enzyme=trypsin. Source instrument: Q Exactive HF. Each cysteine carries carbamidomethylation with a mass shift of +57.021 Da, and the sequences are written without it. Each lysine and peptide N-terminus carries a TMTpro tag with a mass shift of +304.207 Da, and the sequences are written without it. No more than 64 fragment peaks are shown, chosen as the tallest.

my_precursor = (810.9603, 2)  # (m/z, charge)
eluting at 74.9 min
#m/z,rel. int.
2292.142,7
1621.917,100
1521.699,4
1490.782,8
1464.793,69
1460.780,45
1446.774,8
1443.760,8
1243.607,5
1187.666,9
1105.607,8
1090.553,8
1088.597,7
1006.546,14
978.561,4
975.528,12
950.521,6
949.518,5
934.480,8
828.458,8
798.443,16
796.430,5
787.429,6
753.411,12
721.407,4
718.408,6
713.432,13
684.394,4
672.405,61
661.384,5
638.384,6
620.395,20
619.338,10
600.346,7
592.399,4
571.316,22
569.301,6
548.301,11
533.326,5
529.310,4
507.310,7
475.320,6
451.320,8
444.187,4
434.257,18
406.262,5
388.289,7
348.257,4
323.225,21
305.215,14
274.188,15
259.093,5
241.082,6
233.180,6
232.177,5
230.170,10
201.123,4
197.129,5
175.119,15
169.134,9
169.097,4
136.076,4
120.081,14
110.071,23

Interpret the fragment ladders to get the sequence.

Converting the precursor at m/z 810.9603 (2+) to neutral mass gives 1619.906 Da.

y-ion series, C-terminus onward, starting at 19.018 (water plus a proton):
y1 175.119: +156.101 = R
y2 274.188: +99.069 = V
y(n) 672.405: +398.217 = unidentified residues
y(n) 787.429: +115.024 = D
y(n) 1088.597: +301.168 = unidentified residues
y(n) 1187.666: +99.069 = V
Intact peptide (MH+) less the final y ion: 433.25 = E with the terminal +304.21

Beginning at a proton (1.007), read the b ions from the N-terminus:
b1 434.257: +433.250 = E with the terminal +304.21
b2 533.326: +99.069 = V
b4 721.407: +188.081 = a gap that fits G + M, or S + T (order open)
b6 949.518: +228.111 = a gap that fits D + L/I, or E + V, or M + P (order open)
b7 1006.546: +57.028 = G
b8 1105.607: +99.061 = V

Given the precursor mass, the b ion at 721.407 and the y ion at 787.429 break bonds that are 113.08 apart: L/I
Given the precursor mass, the b ion at 1105.607 and the y ion at 274.188 break bonds that are 242.13 apart: a gap that fits E + L/I (order open)

These steps get as far as EV[188.081]LDGV[242.13]VR, leaving the gaps open. L = Leu or Ile.

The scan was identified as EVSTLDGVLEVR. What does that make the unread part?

Gap 188.081 -> ST (188.080)
Gap 242.13 -> LE (242.127)
The whole peptide comes to 1619.905 Da, against 1619.906 measured.

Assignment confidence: 0.99
Peak annotations:
  175.12 y1 +R
  274.19 y2 +V
  672.41 y6
  787.43 y7 +D
  1088.60 y10 +STL
  1187.67 y11 +V
  434.26 b1 +E
  533.33 b2 +V
  721.41 b4 +ST
  949.52 b6 +LD
  1006.55 b7 +G
  1105.61 b8 +V
  406.26 a1
  305.22 whole tag
  950.52 b6 iso1
Likely interfering peptide: EHINLGCDVDFDIAGPSIR, 3+, precursor 811.41. Ions: y5 529.31, b2 571.32, y6 600.35, y7 713.43, b4 798.44, y8 828.46, y9 975.53, y10 1090.55, b8 1243.61, y14 1521.70